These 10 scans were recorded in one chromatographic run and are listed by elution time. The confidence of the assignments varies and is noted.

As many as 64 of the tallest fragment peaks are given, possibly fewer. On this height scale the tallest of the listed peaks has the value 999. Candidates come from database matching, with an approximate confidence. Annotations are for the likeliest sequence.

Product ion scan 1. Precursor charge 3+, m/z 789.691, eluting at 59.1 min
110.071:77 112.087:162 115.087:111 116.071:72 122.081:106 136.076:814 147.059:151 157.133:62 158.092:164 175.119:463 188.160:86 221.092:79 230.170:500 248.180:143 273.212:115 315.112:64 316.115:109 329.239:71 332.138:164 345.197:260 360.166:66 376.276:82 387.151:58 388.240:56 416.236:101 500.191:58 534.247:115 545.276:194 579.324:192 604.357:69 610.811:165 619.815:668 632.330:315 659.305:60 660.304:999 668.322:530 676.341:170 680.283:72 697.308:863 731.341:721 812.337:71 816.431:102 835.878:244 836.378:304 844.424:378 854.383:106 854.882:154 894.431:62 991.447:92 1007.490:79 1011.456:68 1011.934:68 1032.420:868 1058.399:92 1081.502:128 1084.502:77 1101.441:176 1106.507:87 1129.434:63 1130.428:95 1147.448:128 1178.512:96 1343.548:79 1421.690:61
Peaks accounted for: y1 175.12, y4 534.25, y5 697.31, y6 812.34, y8 1032.42, y9 1147.45, y14²⁺ 854.38, y17²⁺ 1011.93, b1 345.20, b2 416.24, b3 545.28, b4 660.30, b5 731.34, b6 844.42, b7 1007.49, b9²⁺ 610.81, b10²⁺ 668.32, b13²⁺ 835.88, y1-NH3 158.09, y2-NH3 332.14, y5-NH3 680.28, y9-H2O 1129.43, y9-NH3 1130.43, y11-NH3 1343.55, a2 388.24, a6 816.43, internal YG 221.09, internal AED 316.12, internal AEDA 387.15, Imm-R-NH3 112.09, Imm-Y 136.08, cleaved tag 230.17, b13²⁺ M+1 836.38, y14²⁺ M+1 854.88
Match: [+229.1629]-DAEDAIYGRN[+0.9840]GYDYGQC[+71.0371]R
Confidence in the match: 0.90

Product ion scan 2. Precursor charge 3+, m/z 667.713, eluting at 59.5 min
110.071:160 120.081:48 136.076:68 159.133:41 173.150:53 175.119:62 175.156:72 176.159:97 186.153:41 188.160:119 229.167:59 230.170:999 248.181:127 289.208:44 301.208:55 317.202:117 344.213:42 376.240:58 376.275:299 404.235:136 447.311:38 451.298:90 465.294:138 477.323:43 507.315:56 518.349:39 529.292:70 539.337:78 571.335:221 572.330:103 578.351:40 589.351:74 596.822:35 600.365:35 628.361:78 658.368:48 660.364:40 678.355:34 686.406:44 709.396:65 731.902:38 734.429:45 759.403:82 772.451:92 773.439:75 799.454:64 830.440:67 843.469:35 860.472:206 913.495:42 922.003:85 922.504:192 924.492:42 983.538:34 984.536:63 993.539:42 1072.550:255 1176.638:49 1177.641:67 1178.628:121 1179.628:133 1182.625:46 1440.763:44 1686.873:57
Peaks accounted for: y1 376.28, y2 539.34, y3 686.41, y4 773.44, y5 860.47, y7 1072.55, y10²⁺ 799.45, b1 317.20, b2 404.24, b4 572.33, b5²⁺ 465.29, b7²⁺ 571.34, b9²⁺ 658.37, b10²⁺ 731.90, a1 289.21, a2 376.24, Imm-F 120.08, Imm-Y 136.08, cleaved tag 230.17
Match: (tmt)-SSPAK(tmt)PDSSFYK(tmt)
Confidence in the match: 0.99

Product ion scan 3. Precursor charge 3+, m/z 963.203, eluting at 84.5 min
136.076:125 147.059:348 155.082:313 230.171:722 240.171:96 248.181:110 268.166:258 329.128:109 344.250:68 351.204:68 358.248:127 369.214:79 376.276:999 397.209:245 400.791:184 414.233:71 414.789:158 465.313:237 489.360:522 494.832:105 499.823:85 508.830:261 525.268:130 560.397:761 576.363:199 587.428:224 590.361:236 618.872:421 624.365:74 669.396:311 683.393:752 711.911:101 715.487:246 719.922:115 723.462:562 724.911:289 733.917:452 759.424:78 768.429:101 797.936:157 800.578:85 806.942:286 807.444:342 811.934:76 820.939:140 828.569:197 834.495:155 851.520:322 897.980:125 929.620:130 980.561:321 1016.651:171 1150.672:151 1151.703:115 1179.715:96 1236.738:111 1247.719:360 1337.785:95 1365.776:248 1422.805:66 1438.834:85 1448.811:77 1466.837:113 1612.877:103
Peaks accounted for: y1 376.28, y2 489.36, y3 560.40, y4 723.46, y5 851.52, y6 980.56, y8 1150.67, y9 1247.72, y9²⁺ 624.37, b1 587.43, b2 715.49, b2²⁺ 358.25, b3 828.57, b3²⁺ 414.79, b4 929.62, b4²⁺ 465.31, b5 1016.65, b5²⁺ 508.83, b6 1179.72, b6²⁺ 590.36, b7 1236.74, b7²⁺ 618.87, b8 1365.78, b8²⁺ 683.39, b9 1466.84, b9²⁺ 733.92, b10²⁺ 820.94, b12²⁺ 897.98, y5-NH3 834.50, b5-H2O²⁺ 499.82, b9-H2O 1448.81, b9-H2O²⁺ 724.91, b10-H2O²⁺ 811.93, a3 800.58, a8 1337.79, a9 1438.83, internal PG 155.08, internal PGL 268.17, internal C[+71.0371]PG 329.13, internal PGLE 397.21, internal PGLEQ 525.27, Imm-Y 136.08, cleaved tag 230.17
Match: [+229.1629]-K[+229.1629]QITSYGETC[+71.0371]PGLEQYAIK[+229.1629]
Confidence in the match: 0.90

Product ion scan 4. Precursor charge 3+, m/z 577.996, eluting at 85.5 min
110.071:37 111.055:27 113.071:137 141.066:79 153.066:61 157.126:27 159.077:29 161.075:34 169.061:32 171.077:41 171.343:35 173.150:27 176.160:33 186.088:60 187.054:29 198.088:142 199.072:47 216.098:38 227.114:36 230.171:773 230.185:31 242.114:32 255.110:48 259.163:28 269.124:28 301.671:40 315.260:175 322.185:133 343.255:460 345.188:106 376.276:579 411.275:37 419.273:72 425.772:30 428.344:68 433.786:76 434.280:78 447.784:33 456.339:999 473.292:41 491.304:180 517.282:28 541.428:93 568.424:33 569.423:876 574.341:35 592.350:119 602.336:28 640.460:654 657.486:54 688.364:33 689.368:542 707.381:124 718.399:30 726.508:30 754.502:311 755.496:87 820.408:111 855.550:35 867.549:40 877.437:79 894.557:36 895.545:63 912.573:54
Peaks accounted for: y1 376.28, y2 491.30, y3 592.35, y4 689.37, y4²⁺ 345.19, y5 820.41, y6 877.44, b1 343.26, b2 456.34, b3 569.42, b4 640.46, b5 754.50, b6 855.55, b7 912.57, y2-H2O 473.29, y3-H2O 574.34, b7-H2O 894.56, b7-NH3 895.55, a1 315.26, a2 428.34, a3 541.43, a5 726.51, internal TG-H2O 141.07, internal TG 159.08, internal D(-h2o)T-CO 171.08, internal AN 186.09, internal NT-H2O 198.09, internal D(-h2o)T 199.07, internal NT 216.10, cleaved tag 230.17
Match: (tmt)-ILIANTGMD(-h2o)TDK(tmt)
Confidence in the match: 0.85

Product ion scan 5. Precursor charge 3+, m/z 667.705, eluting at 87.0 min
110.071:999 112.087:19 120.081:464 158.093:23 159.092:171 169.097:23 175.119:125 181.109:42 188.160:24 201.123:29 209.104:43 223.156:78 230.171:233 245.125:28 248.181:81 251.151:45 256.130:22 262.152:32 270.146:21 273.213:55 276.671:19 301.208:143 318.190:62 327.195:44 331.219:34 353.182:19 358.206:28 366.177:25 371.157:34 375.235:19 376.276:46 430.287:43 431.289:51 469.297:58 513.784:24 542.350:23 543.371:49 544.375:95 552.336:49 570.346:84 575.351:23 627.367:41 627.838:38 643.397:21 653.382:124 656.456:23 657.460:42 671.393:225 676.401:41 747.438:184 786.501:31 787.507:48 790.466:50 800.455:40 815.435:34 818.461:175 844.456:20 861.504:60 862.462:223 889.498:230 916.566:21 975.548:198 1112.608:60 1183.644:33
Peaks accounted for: y1 175.12, y2 262.15, y3 375.24, y5 575.35, y6 676.40, y7 747.44, y8 862.46, y9 975.55, y10 1112.61, y11 1183.64, b1 301.21, b3 469.30, b4 570.35, b5 671.39, b6 818.46, b7 889.50, b8²⁺ 513.78, b10²⁺ 627.84, y1-NH3 158.09, y2-NH3 245.13, y3-NH3 358.21, y8-H2O 844.46, b4-H2O 552.34, b5-H2O 653.38, b6-H2O 800.46, a1 273.21, a4 542.35, a5 643.40, a6 790.47, a7 861.50, internal PA 169.10, internal AH-CO 181.11, internal TV 201.12, internal AH 209.10, internal HL-CO 223.16, internal HL 251.15, internal PAT 270.15, internal HLD 366.18, Imm-H 110.07, Imm-R-NH3 112.09, Imm-F 120.08, cleaved tag 230.17
Match: (tmt)-APATTFAHLDATTVLSR
Confidence in the match: 0.99

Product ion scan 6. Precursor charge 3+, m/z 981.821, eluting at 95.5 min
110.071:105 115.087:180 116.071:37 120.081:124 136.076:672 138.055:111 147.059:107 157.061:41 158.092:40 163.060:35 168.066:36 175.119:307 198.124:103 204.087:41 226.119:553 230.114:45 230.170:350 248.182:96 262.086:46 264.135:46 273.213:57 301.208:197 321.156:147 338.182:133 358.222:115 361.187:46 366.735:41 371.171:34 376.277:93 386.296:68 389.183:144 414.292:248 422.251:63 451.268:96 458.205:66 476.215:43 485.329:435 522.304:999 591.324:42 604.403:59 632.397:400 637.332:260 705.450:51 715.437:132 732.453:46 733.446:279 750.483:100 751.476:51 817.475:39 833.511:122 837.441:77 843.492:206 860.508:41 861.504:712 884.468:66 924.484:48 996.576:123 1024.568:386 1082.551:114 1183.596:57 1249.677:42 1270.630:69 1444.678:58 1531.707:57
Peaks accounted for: y1 175.12, y2 338.18, y3 451.27, y4 522.30, y5 637.33, y7 837.44, y8 924.48, y10 1082.55, y11 1183.60, y12 1270.63, y13 1444.68, y14 1531.71, b1 301.21, b2 414.29, b3 485.33, b4 632.40, b5 733.45, b6 861.50, b7 1024.57, b9 1249.68, y1-NH3 158.09, y2-NH3 321.16, b5-H2O 715.44, b6-H2O 843.49, a1 273.21, a2 386.30, a4 604.40, a5 705.45, a6 833.51, a7 996.58, internal PQ-CO 198.12, internal PQ 226.12, internal TQ 230.11, internal SC[+71.0371] 262.09, internal QYP 389.18, internal PQYS 476.22, Imm-F 120.08, Imm-Y 136.08, cleaved tag 230.17
Match: [+229.1629]-AIAFTQYPQYSC[+71.0371]STTGSSLN[+0.9840]AIYR
Confidence in the match: 0.90

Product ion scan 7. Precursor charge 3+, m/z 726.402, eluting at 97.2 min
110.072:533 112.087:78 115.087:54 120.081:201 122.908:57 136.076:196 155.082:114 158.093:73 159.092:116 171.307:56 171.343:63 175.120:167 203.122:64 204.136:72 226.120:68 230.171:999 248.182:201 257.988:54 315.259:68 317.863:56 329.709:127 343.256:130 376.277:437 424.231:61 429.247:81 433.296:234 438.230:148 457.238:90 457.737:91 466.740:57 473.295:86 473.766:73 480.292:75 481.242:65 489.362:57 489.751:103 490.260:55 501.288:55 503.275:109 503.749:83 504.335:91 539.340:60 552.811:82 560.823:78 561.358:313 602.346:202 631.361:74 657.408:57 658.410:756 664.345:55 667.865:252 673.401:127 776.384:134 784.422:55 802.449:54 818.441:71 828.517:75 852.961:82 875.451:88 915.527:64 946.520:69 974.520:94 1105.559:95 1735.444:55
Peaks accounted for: y1 376.28, y2 433.30, y3 504.34, y4 561.36, y5 658.41, y5²⁺ 329.71, y7 828.52, y10²⁺ 602.35, y14²⁺ 852.96, b2 473.30, b4 776.38, b5 875.45, b5²⁺ 438.23, b6 974.52, b7 1105.56, a6 946.52, internal PGA 226.12, cleaved tag 230.17
Match: K[+229.1629]DC[+71.0371]EVVMMIGLPGAGK[+229.1629]
Confidence in the match: 0.85
Other candidates: [+229.1629]-KDC[+71.0371]EVVMMIGLPGAGK[+229.1629], probability 0.05
The peaks do not settle the modification site.

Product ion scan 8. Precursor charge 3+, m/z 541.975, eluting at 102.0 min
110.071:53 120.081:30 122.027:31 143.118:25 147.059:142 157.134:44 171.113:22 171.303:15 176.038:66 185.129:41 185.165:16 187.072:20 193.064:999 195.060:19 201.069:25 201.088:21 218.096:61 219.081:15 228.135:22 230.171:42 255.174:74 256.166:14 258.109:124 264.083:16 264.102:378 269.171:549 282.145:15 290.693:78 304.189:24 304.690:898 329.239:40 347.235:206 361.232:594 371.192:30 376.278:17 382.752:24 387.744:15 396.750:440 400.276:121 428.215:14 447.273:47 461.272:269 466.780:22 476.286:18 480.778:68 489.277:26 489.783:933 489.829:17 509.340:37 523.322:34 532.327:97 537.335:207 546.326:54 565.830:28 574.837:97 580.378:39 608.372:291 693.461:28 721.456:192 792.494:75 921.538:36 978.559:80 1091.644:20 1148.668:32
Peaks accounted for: y1 193.06, y2 264.10, b1 329.24, b2 400.28, b3 537.34, b3²⁺ 269.17, b4 608.37, b4²⁺ 304.69, b5 721.46, b5²⁺ 361.23, b6 792.49, b6²⁺ 396.75, b7 921.54, b7²⁺ 461.27, b8 978.56, b8²⁺ 489.78, b9 1091.64, b9²⁺ 546.33, b10 1148.67, b10²⁺ 574.84, b6-H2O²⁺ 387.74, b8-H2O²⁺ 480.78, b10-H2O²⁺ 565.83, a3 509.34, a4 580.38, a5 693.46, internal GL-CO 143.12, internal AL-CO 157.13, internal GL 171.11, internal AL 185.13, internal EG 187.07, internal AE 201.09, internal GLG 228.14, internal ALA 256.17, internal AEG 258.11, internal LAEG 371.19, Imm-H 110.07, cleaved tag 230.17
Match: [+229.1629]-VAHALAEGLGVIAC[+71.0371]
Confidence in the match: 0.90

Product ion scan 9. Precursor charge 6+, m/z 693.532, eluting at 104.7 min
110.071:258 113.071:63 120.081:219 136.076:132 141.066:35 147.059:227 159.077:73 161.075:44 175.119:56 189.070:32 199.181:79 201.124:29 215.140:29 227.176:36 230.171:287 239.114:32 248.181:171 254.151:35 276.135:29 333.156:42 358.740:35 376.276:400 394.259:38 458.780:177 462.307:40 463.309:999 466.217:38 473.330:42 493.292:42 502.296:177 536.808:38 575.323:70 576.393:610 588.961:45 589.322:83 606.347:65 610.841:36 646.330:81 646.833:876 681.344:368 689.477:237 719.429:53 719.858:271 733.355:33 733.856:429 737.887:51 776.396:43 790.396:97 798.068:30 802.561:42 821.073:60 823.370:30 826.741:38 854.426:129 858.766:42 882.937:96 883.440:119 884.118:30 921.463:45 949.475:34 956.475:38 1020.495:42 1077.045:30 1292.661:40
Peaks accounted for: y1 376.28, y2 463.31, y3 576.39, y4 689.48, y5 802.56, b2²⁺ 358.74, b3²⁺ 394.26, b4²⁺ 458.78, b5²⁺ 502.30, b6²⁺ 589.32, b7 1292.66, b7²⁺ 646.83, b8²⁺ 733.86, b9²⁺ 790.40, b10²⁺ 854.43, b11²⁺ 882.94, b12²⁺ 956.48, b13²⁺ 1020.50, b14²⁺ 1077.05, b17³⁺ 826.74, b19³⁺ 883.44, b21³⁺ 921.46, b5-H2O²⁺ 493.29, internal GT-H2O 141.07, internal GT 159.08, internal GM-CO 161.08, internal GM 189.07, internal LL-CO 199.18, internal SL 201.12, internal LT 215.14, internal LL 227.18, internal TH 239.11, internal FQ 276.14, internal QGF 333.16, Imm-H 110.07, Imm-F 120.08, cleaved tag 230.17
Match: [+229.1629]-K[+229.1629]EAESC[+71.0371]DC[+71.0371]LQGFQLTHSLGGGTGSGMGTLLISK[+229.1629] as its M+1 isotope
Confidence in the match: 0.70
Other candidates: [+229.1629]-K[+229.1629]EAESC[+71.0371]DC[+71.0371]LQGFQLTHSLGGGTGSGMGTLLLSK[+229.1629] as its M+1 isotope, probability 0.15
The sequence fits with Ile and with Leu.

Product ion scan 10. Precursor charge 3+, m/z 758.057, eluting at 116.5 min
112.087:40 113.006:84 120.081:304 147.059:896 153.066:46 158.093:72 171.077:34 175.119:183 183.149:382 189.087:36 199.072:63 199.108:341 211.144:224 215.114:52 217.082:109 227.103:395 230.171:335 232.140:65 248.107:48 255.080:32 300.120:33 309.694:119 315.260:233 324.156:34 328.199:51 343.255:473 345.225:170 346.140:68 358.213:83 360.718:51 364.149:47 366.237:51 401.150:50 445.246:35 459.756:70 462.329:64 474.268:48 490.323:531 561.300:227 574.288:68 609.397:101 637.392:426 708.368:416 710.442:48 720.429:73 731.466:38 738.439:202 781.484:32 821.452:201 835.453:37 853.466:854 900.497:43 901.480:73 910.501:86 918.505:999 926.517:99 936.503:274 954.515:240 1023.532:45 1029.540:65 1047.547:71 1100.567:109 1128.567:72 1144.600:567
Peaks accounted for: y1 175.12, y2 232.14, y3 345.23, y4 474.27, y5 561.30, y6 708.37, y7 821.45, y8 918.51, y8²⁺ 459.76, y9 1047.55, y10 1144.60, b1 343.26, b2 490.32, b3 637.39, b4 738.44, b5 853.47, b6 954.52, b7 1128.57, y1-NH3 158.09, y2-NH3 215.11, y3-NH3 328.20, y8-H2O 900.50, y8-NH3 901.48, y9-H2O 1029.54, b4-H2O 720.43, b5-H2O 835.45, b6-H2O 936.50, a1 315.26, a2 462.33, a3 609.40, a4 710.44, a6 926.52, a7 1100.57, internal PL-CO 183.15, internal TD-CO 189.09, internal TD-H2O 199.07, internal PE-CO 199.11, internal PL 211.14, internal TD 217.08, internal PE 227.10, internal PEP 324.16, internal FTD-H2O 346.14, internal PLF 358.21, internal FTD 364.15, internal C[+71.0371]PE 401.15, internal PLFS 445.25, internal PLFSE 574.29, Imm-R-NH3 112.09, Imm-F 120.08, cleaved tag 230.17
Match: [+229.1629]-IFFTDTC[+71.0371]PEPLFSELGR
Confidence in the match: 0.90

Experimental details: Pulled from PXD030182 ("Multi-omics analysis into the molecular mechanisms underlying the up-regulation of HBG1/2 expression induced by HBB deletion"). The sample was prepared from Homo sapiens. Experimental condition: strain: HUDEP2; material: cells; mixed conditions: wild type and HBB knockout. Protease for the digest: trypsin. Run on LTQ Orbitrap, fragmented with HCD.